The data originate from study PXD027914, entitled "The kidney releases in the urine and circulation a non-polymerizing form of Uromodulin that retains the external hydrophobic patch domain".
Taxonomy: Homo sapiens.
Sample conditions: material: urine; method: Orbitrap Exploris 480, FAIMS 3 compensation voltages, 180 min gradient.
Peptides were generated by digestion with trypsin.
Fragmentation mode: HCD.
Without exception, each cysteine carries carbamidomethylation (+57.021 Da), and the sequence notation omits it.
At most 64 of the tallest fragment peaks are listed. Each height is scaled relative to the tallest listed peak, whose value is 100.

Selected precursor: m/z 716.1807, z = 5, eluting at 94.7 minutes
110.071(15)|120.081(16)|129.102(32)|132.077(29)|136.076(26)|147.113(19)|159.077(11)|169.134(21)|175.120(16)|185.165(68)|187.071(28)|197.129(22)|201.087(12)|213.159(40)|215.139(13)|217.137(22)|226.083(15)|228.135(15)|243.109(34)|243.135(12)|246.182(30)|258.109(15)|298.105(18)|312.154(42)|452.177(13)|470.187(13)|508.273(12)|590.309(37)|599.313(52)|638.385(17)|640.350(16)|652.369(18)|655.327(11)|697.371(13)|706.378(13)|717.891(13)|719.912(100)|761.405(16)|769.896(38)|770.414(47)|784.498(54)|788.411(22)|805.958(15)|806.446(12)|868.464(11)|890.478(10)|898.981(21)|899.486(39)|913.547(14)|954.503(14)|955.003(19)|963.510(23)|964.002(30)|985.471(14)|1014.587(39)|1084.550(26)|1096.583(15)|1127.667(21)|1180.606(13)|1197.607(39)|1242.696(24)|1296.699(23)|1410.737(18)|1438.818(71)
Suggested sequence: VLNQELRADGTVNQIEGEATPVN[Deamidated]LTEPAKLEVK
Probability correct: 0.98
Error: -0.3 ppm
Share of listed intensity explained: 73%
Precursor neutral mass: 3575.867 Da
Order taken from the database: V1-L2, N3-G10, G17-E18, A19-T20, P21-V22, P27-E31
Peak labels: 719.912 = y13^2; 1438.818 = y13; 185.165 = a2; 784.498 = y7; 599.313 = b11^2; 312.154 = int PVN[Deamidated]; 213.159 = b2; 1197.607 = b11; 1014.587 = y9; 899.486 = y17^2 iso1; 769.896 = b14^2; 590.309 = b11-18^2; 243.109 = int NQ; 129.102 = y1-18; 246.182 = y2; 187.071 = int AD; 1242.696 = y11; 1296.699 = b12; 963.510 = y18^2; 197.129 = int PV; 169.134 = int PV-28; 1127.667 = y10; 898.981 = y17^2; 147.113 = y1; 955.003 = y18-17^2; 1410.737 = b13; 638.385 = int PAKLEV; 258.109 = int QE; 805.958 = y15^2; 1096.583 = b10; 228.135 = int LN; 913.547 = y8; 954.503 = y18-18^2; 1180.606 = b11-17; 215.139 = int LT; 697.371 = b13-17^2; 243.135 = int EL; 201.087 = int EA; 655.327 = int PVN[Deamidated]LTE; 159.077 = int GT; 890.478 = y17-17^2